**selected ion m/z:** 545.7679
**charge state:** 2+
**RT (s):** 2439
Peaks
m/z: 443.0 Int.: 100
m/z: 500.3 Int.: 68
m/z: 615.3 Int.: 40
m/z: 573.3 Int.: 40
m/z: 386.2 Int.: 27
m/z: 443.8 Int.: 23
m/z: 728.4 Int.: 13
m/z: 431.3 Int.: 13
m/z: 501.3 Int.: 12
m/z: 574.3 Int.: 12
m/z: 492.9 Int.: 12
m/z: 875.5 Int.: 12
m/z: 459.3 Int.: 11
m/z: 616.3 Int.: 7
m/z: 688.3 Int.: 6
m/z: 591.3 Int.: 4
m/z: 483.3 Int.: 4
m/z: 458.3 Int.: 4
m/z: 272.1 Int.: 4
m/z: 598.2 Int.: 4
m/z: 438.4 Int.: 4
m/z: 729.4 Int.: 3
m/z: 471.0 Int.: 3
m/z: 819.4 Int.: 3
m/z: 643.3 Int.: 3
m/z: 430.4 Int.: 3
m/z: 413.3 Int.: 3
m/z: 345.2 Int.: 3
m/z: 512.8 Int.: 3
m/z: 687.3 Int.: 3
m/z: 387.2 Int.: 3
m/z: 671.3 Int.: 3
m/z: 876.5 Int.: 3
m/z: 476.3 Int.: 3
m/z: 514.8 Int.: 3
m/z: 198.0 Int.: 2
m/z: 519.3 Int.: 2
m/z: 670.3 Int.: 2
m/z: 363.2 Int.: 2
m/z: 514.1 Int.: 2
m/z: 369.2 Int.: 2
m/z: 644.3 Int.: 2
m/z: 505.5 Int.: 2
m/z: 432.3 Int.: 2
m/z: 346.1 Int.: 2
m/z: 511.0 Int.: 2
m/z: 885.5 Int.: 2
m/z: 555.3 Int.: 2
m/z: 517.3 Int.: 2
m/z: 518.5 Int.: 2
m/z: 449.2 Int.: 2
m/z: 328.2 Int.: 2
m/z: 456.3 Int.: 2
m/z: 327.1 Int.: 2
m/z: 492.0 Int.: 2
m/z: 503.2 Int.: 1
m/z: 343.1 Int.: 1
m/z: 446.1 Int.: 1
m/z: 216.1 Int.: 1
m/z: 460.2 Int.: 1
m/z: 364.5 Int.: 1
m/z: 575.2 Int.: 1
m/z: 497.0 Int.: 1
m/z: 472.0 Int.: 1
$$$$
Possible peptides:
1. QSFIDNPNR (99%)
PTMs: none | Monoisotopic mass: 1089.5203 Da | Matched intensity: 55% | Precursor neutral mass: 1089.521 Da
Ions assigned: 386.2 -> y3 | 500.3 -> y4 | 615.3 -> y5 | 728.4 -> y6 | 875.5 -> y7 | 363.2 -> b3 | 476.3 -> b4 | 591.3 -> b5 | 272.1 -> y2-NH3 | 369.2 -> y3-NH3 | 483.3 -> y4-NH3 | 598.2 -> y5-NH3 | 198.0 -> b2-H2O | 345.2 -> b3-H2O | 458.3 -> b4-H2O | 459.3 -> b4-NH3 | 573.3 -> b5-H2O | 687.3 -> b6-H2O | 688.3 -> b6-NH3 | 387.2 -> y3 isotope | 460.2 -> b4-NH3 isotope | 501.3 -> y4 isotope | 616.3 -> y5 isotope | 729.4 -> y6 isotope | 876.5 -> y7 isotope

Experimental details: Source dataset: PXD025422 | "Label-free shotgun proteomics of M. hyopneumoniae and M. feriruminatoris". Organisms in this study: Mesomycoplasma hyopneumoniae 232 and Mycoplasma feriruminatoris. The sample: strain: 232; material: cells; medium: Hayflick medium without glucose with 0.5% sodium pyruvate; time: 48 h growth. The digesting enzyme was trypsin. The spectra come from LTQ Orbitrap Velos, and fragmentation was by CID. Fragment m/z values are accurate only to about 0.5.